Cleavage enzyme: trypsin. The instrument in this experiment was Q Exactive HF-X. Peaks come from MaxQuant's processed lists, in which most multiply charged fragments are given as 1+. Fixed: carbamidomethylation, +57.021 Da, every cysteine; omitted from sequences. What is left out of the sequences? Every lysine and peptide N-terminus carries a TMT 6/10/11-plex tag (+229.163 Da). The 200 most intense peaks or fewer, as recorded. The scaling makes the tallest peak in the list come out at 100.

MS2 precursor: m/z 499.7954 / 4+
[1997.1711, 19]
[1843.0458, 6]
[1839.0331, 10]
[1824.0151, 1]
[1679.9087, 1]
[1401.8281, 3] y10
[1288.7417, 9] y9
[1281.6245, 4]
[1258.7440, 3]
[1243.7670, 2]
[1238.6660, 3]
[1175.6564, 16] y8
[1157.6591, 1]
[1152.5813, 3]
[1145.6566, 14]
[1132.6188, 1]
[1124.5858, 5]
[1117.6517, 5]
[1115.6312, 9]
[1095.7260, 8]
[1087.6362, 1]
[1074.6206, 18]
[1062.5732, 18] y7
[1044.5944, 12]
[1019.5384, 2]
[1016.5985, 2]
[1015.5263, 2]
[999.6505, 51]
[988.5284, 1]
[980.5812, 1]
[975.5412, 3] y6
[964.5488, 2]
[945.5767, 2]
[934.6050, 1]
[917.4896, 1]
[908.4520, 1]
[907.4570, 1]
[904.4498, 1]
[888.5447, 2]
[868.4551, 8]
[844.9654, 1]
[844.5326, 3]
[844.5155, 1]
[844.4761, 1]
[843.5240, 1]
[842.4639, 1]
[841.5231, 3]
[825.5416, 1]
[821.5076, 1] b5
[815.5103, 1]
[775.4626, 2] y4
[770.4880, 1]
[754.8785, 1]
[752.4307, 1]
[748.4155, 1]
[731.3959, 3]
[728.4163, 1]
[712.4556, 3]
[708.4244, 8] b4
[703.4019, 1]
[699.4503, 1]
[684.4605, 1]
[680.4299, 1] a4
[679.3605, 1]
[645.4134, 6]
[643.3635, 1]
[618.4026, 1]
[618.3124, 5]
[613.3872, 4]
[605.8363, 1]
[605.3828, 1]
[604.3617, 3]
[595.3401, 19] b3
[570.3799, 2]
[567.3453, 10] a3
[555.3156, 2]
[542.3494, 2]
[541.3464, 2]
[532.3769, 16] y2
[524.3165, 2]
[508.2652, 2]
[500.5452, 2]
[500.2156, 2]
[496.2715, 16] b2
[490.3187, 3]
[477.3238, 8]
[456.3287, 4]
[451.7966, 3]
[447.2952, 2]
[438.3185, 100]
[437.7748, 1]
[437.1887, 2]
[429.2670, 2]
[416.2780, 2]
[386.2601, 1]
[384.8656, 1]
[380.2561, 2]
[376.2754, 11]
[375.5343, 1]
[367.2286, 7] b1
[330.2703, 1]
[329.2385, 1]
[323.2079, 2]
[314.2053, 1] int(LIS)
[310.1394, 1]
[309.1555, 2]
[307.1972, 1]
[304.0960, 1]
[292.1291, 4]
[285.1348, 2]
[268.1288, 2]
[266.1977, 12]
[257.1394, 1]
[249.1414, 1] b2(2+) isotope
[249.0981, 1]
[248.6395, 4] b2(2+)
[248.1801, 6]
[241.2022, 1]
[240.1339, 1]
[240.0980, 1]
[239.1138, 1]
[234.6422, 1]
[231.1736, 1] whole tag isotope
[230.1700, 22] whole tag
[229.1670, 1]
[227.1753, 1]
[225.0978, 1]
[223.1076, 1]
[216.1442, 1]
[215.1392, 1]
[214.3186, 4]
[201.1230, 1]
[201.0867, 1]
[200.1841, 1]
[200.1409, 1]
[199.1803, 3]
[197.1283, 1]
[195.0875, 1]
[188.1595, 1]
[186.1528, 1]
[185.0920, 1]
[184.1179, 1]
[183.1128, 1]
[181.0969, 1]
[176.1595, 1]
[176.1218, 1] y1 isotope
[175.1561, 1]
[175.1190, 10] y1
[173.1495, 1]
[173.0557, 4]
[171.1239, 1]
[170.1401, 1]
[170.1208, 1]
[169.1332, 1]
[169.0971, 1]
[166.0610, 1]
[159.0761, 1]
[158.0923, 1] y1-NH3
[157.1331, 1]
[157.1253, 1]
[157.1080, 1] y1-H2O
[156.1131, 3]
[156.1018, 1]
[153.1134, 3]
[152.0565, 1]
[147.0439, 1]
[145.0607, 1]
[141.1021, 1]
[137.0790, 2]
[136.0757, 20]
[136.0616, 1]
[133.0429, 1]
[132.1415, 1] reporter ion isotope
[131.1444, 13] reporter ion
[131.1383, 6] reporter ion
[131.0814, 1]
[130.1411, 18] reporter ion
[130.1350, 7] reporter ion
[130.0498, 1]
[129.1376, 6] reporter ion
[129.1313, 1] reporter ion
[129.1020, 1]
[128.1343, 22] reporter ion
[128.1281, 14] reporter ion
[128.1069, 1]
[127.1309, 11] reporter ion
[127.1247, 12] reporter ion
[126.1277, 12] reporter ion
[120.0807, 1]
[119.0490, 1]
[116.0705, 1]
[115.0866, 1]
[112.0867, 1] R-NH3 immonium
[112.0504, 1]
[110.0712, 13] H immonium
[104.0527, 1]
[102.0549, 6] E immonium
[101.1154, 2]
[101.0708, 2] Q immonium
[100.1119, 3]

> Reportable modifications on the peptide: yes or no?
No, nothing to report.

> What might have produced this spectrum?
HEVLLISAEQDKR - 0.99

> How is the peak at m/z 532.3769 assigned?
Identity of m/z 532.3769: y2 - the last 2 residues (KR), charge 1+.

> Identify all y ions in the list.
y1, y2, y4, y6, y7, y8, y9 and y10.

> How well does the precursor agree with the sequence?
The computed m/z is 499.7952; the error is therefore +0.3 ppm.